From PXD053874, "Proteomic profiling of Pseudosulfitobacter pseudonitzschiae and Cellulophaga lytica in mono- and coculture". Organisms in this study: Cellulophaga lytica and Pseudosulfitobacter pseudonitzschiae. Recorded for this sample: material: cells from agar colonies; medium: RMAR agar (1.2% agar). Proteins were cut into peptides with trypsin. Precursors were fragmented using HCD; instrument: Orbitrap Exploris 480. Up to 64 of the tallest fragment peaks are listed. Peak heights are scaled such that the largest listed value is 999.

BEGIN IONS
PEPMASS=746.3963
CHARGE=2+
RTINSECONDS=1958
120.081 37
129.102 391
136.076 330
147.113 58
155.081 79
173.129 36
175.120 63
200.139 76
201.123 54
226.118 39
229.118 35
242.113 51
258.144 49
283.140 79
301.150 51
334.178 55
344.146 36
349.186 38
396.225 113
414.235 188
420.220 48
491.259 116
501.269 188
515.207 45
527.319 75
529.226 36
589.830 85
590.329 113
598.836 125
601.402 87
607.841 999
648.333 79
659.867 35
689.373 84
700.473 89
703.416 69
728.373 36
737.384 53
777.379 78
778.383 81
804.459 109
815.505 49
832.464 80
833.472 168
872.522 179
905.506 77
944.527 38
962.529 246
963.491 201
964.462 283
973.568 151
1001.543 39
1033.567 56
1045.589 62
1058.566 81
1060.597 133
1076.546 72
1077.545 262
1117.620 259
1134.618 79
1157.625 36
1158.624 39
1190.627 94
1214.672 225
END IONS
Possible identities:
  GGYPGSTGDVSLLIR	99%
PTMs: none | Molecular formula: C65H106N18O22 | Calculated monoisotopic mass: 1490.7729 Da | Explained intensity: 39% | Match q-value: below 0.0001 | Protein: TonB-dependent receptor plug (Celly_1794, F0RBY3) | Protein positions: 179-193 | Organism: Cellulophaga lytica | Neutral mass: 1490.778 Da
Identified fragments:
ion	m/z
Imm-Y	136.076
y1	175.120
int. PGS	242.113
int. PGSTGD	515.207
y12-H2O++	598.836
y5	601.402
y12++	607.841
y13++	689.373
y6	700.473
precursor-H2O++	737.384
y7	815.505
y8	872.522
y9	973.568
y10	1060.597
y11	1117.620
y12	1214.672
Probably mixed in: GDKLLWEFPAGEK [z=2] - y1 147.113, b3 301.150, b4 414.235, y5 501.269, b5 527.319, y6 648.333, y7 777.379, y9 1076.546